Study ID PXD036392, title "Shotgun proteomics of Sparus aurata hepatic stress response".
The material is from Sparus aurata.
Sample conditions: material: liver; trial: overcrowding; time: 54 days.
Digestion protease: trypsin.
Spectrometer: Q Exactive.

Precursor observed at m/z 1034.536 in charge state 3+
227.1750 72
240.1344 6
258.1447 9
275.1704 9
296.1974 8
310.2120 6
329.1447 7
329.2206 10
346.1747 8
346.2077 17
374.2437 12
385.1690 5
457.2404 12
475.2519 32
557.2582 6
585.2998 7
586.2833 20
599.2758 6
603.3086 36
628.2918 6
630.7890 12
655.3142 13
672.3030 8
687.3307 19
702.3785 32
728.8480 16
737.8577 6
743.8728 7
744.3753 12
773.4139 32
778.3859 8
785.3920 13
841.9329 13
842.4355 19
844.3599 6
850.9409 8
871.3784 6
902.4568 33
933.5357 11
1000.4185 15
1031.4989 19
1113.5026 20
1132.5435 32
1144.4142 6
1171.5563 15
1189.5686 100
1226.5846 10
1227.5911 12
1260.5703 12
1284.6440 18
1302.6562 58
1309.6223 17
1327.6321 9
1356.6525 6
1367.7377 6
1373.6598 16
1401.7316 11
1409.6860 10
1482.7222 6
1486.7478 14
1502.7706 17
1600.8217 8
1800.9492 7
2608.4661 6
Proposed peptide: IIFPTADDKDQELITVIGTEEAVQEAQK [very strong]
Calculated monoisotopic mass: 3100.5816 Da; Backbone bonds with an ion: 17 of 27; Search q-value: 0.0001; Source protein: Vigilin (HDLBP, A0A671VJ82); Residues: 765-792; Precursor neutral mass: 3100.586 Da; Residues whose order the peaks leave open: P4-E12, Q27-K28
What each peak is:
227.1750 72 b2
240.1344 6 ?
258.1447 9 y2-NH3
275.1704 9 y2
296.1974 8 ?
310.2120 6 ?
329.1447 7 int. QEA
329.2206 10 ?
346.1747 8 int. FPT
346.2077 17 y3
374.2437 12 b3
385.1690 5 int. PTAD
457.2404 12 y4-H2O
475.2519 32 y4
557.2582 6 ?
585.2998 7 y5-H2O
586.2833 20 y5-NH3
599.2758 6 ?
603.3086 36 y5
628.2918 6 int. PTADDK
630.7890 12 ?
655.3142 13 ?
672.3030 8 ?
687.3307 19 b12 2+
702.3785 32 y6
728.8480 16 ?
737.8577 6 ?
743.8728 7 b13 2+
744.3753 12 ?
773.4139 32 y7
778.3859 8 ?
785.3920 13 ?
841.9329 13 b15-H2O 2+
842.4355 19 b15-NH3 2+
844.3599 6 ?
850.9409 8 b15 2+
871.3784 6 ?
902.4568 33 y8
933.5357 11 ?
1000.4185 15 ?
1031.4989 19 y9
1113.5026 20 ?
1132.5435 32 y10
1144.4142 6 ?
1171.5563 15 y11-H2O
1189.5686 100 y11
1226.5846 10 ?
1227.5911 12 b11-NH3
1260.5703 12 ?
1284.6440 18 y12-H2O
1302.6562 58 y12
1309.6223 17 ?
1327.6321 9 ?
1356.6525 6 ?
1367.7377 6 ?
1373.6598 16 b12
1401.7316 11 y13
1409.6860 10 ?
1482.7222 6 ?
1486.7478 14 b13
1502.7706 17 y14
1600.8217 8 ?
1800.9492 7 ?
2608.4661 6 ?